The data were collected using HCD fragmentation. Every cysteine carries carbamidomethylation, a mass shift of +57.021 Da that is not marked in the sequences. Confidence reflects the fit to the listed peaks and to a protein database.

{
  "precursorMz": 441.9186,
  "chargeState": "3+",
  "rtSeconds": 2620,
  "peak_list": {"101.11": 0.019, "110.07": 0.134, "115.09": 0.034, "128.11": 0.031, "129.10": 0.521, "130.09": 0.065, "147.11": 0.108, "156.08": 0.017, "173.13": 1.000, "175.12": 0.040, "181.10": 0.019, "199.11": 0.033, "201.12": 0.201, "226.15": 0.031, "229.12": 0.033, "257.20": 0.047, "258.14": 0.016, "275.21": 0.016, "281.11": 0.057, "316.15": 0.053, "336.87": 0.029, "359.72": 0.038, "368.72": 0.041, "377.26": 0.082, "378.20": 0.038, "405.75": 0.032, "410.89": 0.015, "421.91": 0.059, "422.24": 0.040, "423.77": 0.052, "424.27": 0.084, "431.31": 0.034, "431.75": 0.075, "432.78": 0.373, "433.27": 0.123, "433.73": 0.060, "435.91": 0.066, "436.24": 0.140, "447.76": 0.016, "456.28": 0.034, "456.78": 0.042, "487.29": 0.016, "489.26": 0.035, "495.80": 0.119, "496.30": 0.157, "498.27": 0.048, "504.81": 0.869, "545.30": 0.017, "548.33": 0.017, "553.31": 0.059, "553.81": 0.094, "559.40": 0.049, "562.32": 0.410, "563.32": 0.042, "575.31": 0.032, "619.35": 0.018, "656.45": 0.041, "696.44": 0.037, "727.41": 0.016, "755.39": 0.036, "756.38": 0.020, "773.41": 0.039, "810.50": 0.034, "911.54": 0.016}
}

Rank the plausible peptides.
SLDPTNHKRKK
Confidence: very likely

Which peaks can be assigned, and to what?
mz,ion
147.11,y1 +K
275.21,y2 +K
431.31,y3 +R
559.40,y4 +K
810.50,y6 +NH
405.75,y6++
911.54,y7 +T
456.28,y7++
504.81,y8++ +P
336.87,y8+++
562.32,y9++ +D
201.12,b2 +SL
316.15,b3 +D
129.10,y1-H2O
130.09,y1-NH3
257.20,y2-H2O
447.76,y7-NH3++
495.80,y8-H2O++
496.30,y8-NH3++
553.31,y9-H2O++
553.81,y9-NH3++
173.13,a2
435.91,parent-H2O+++
436.24,parent-NH3+++
181.10,int(PT-H2O)
199.11,int(PT)
229.12,int(LD)
101.11,immonium K
110.07,immonium H